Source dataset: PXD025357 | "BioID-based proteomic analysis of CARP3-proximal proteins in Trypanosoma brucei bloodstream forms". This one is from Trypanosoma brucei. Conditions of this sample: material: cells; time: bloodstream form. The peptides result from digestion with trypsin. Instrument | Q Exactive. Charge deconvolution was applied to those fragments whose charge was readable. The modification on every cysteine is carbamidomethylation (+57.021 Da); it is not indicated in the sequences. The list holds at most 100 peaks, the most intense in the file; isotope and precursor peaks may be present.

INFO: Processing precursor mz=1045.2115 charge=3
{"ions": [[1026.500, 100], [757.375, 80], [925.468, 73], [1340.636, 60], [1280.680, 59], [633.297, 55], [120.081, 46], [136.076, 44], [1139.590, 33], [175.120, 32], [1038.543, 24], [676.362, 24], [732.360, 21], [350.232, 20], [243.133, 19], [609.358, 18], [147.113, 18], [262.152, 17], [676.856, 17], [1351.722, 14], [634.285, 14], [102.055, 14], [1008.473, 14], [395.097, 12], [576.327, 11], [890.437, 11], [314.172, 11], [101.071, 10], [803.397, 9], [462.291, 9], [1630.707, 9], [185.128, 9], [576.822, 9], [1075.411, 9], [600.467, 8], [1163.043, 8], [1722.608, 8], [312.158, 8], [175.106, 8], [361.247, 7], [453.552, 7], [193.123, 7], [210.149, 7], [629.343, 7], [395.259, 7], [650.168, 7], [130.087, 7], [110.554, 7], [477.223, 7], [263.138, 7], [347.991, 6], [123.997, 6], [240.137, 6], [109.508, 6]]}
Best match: KDLEAAEPALLEAIESLNSITSNDFTTLK (confidence 90%)
Modifications: none
Monoisotopic mass: 3132.6078 Da
Precursor mass error: +1.6 ppm
Cleavages seen: 12 of 28
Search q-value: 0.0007
Stretches of unproven order: K1-E7, P8-A9, I14-S19, T21-D24, T27-L28
Peak assignments: 102.055 -> imm E; 120.081 -> imm F; 130.087 -> y1-NH3; 147.113 -> y1; 185.128 -> int(AL); 243.133 -> int(LE); 314.172 -> int(LEA); 361.247 -> y3; 462.291 -> y4; 576.327 -> b11^2+; 609.358 -> y5; 676.362 -> b13^2+; 757.375 -> b7; 925.468 -> b9; 1026.500 -> y9; 1038.543 -> b10; 1139.590 -> y10; 1280.680 -> b12; 1351.722 -> b13